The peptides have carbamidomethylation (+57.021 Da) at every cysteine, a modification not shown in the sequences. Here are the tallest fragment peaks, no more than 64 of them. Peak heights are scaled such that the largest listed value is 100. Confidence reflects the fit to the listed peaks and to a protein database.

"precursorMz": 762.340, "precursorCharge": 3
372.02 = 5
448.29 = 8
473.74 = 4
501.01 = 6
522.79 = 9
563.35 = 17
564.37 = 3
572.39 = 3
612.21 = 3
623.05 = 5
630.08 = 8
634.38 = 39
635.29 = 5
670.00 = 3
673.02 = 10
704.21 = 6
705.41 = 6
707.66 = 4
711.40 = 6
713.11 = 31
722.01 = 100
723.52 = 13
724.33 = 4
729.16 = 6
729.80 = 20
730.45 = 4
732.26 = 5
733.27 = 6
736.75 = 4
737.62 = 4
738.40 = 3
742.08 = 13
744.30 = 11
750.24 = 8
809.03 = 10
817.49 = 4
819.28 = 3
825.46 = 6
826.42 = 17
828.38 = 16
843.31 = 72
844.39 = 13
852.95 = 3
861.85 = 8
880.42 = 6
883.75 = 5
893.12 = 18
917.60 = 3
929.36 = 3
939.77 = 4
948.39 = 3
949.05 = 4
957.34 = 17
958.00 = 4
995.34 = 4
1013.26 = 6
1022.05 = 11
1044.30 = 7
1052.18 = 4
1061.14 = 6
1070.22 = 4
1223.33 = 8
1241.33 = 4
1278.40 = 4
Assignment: [Acetyl]-SIEEENVPTTVDS[Phospho]GAADTTVK
How sure: 99%
PTMs: acetylation on the N-terminus and phosphorylation on S13
Elemental formula: C91H150N23O43P
Explained intensity: 68%
Order not fixed by the main ion series: S1-I2, P8-V11, S13-A15, T18-K21
Peak annotations:
- y4, 448.29
- y10-H3PO4²⁺, 473.74
- y10²⁺, 522.79
- y5, 563.35
- y5 M+1, 564.37
- y6, 634.38
- y6 M+1, 635.29
- y14-H3PO4²⁺, 673.02
- y14-H2O²⁺ or b13-H3PO4²⁺, 713.11
- y14²⁺, 722.01
- precursor-H3PO4³⁺, 729.80
- b14-H3PO4²⁺, 742.08
- b6, 744.30
- b15²⁺ or b7-NH3, 826.42
- y16²⁺, 828.38
- b7, 843.31
- b7 M+1, 844.39
- b16²⁺, 861.85
- y17²⁺, 893.12
- y9, 929.36
- y18²⁺, 957.34
- y19²⁺, 1022.05

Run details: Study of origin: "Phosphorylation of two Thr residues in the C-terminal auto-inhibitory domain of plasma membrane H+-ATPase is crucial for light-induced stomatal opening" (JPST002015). The sample was sourced from Arabidopsis thaliana. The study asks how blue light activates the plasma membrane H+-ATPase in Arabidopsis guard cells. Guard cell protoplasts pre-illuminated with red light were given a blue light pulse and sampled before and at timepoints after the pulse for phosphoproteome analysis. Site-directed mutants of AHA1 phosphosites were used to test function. Guard cell protoplasts stopped with TCA; urea lysis, reduction/alkylation, Lys-C/trypsin digestion, phosphopeptide enrichment by HAMMOC (lactic acid-modified titania); nanoLC-MS/MS on C18, LTQ-Orbitrap, DDA top-10. Recorded for this sample: material: guard cell protoplasts; extract: phosphopeptides (HAMMOC enrichment). Proteins were subjected to digestion with trypsin. Recorded on LTQ Orbitrap. Fragments were measured at unit resolution, so match them within 0.5 m/z.